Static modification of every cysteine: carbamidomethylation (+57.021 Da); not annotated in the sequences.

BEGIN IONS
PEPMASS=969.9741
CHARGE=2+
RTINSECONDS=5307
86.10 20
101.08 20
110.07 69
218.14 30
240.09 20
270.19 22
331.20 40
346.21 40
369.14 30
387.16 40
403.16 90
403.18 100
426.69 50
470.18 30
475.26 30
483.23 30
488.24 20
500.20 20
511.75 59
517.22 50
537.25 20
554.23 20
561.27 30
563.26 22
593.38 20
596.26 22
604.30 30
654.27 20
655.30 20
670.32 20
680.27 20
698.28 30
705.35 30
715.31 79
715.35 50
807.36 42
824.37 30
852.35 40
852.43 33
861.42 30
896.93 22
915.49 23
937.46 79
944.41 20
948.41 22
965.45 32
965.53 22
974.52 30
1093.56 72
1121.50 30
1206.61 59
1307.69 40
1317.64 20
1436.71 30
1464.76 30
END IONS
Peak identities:
Imm-H: 110.07
y3: 346.21
b3: 403.18
y4: 475.26
b8 2+: 483.23
b4-NH3: 500.20
b9 2+: 511.75
b4: 517.22
b5-H2O: 596.26
y5: 604.30
y6: 705.35
b6: 715.31
b15-H2O 2+: 852.43
b15 2+: 861.42
b16 2+: 896.93
b8: 965.45
y9: 974.52
y12-H2O: 1307.69
b13: 1464.76
Putative peptide: RMDNPTHLGVITEEQAK
ID confidence: secure
Cleavages seen: 11 of 16 | Precursor neutral mass: 1937.934 Da | Stretches of unproven order: R1-D3, P5-T6, H7-L8, V10-I11

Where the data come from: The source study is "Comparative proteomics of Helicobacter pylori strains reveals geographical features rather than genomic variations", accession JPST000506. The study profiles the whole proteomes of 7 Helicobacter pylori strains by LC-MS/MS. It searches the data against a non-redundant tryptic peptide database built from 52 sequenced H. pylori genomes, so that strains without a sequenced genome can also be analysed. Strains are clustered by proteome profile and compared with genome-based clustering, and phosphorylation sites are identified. Enzyme: trypsin.